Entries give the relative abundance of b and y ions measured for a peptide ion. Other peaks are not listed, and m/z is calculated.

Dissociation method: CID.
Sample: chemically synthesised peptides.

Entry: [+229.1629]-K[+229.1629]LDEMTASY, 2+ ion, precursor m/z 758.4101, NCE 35
269.113 (3%) "y2+"
441.198 (2%) "y4+"
472.794 (21%) "b4++"
538.315 (24%) "b5++"
572.238 (3%) "y5+"
587.428 (6%) "b1+"
588.839 (66%) "b6++"
624.357 (59%) "b7++"
667.873 (100%) "b8++"
700.512 (3%) "b2+"
701.281 (4%) "y6+"
815.539 (13%) "b3+"
816.308 (4%) "y7+"
944.582 (3%) "b4+"
1075.622 (6%) "b5+"
1176.670 (4%) "b6+"
1247.707 (3%) "b7+"

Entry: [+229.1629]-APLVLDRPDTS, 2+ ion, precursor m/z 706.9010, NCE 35
301.207 (14%) "b1+"
419.177 (1%) "y4+"
497.816 (14%) "b7++"
511.344 (4%) "b3+"
556.801 (3%) "y10++"
575.278 (18%) "y5+"
603.856 (100%) "b9++"
610.413 (8%) "b4+"
654.380 (10%) "b10++"
690.305 (2%) "y6+"
723.497 (4%) "b5+"
803.389 (4%) "y7+"
838.524 (23%) "b6+"
902.458 (3%) "y8+"
1015.542 (1%) "y9+"
1112.595 (33%) "y10+"

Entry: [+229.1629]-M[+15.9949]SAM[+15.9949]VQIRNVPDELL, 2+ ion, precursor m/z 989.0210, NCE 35
586.308 (25%) "y5+"
682.310 (6%) "b4+"
696.370 (19%) "b10++"
802.410 (100%) "b12++"
866.932 (38%) "b13++"
909.437 (6%) "b6+"
923.474 (44%) "b14++"
955.521 (12%) "y8+"
1068.605 (6%) "y9+"
1196.663 (12%) "y10+"
1391.734 (19%) "b10+"
1600.836 (6%) "y14+"

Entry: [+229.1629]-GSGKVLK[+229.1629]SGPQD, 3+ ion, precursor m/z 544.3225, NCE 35
280.174 (2%) "b4++"
329.708 (3%) "b5++"
359.156 (17%) "y3+"
386.250 (3%) "b6++"
416.178 (6%) "y4+"
430.737 (2%) "y6++"
431.245 (1%) "b3+"
487.279 (13%) "y7++"
503.210 (20%) "y5+"
536.814 (3%) "y8++"
559.340 (10%) "b4+"
564.879 (100%) "b7++"
600.861 (1%) "y9++"
608.395 (34%) "b8++"
629.372 (20%) "y10++"
636.906 (56%) "b9++"
658.409 (10%) "b5+"
685.432 (1%) "b10++"
749.461 (1%) "b11++"
771.493 (3%) "b6+"
860.468 (15%) "y6+"
973.552 (6%) "y7+"

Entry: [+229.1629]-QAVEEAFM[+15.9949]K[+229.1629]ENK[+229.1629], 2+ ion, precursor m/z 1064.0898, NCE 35
358.229 (78%) "b1+"
376.276 (51%) "y1+"
429.266 (49%) "b2+"
490.319 (78%) "y2+"
528.334 (58%) "b3+"
619.361 (60%) "y3+"
635.865 (9%) "y6++"
657.377 (81%) "b4+"
671.384 (16%) "y7++"
735.905 (5%) "y8++"
754.913 (2%) "b9++"
786.419 (100%) "b5+"
800.426 (4%) "y9++"
819.434 (31%) "b10++"
849.960 (10%) "y10++"
857.457 (93%) "b6+"
876.456 (53%) "b11++"
885.479 (85%) "y11++"
976.619 (95%) "y4+"
1004.525 (86%) "b7+"
1123.655 (28%) "y5+"
1151.560 (21%) "b8+"
1270.723 (32%) "y6+"
1341.760 (53%) "y7+"
1470.803 (91%) "y8+"
1508.818 (54%) "b9+"
1599.845 (40%) "y9+"
1637.861 (77%) "b10+"
1698.914 (20%) "y10+"
1751.904 (41%) "b11+"
1769.951 (83%) "y11+"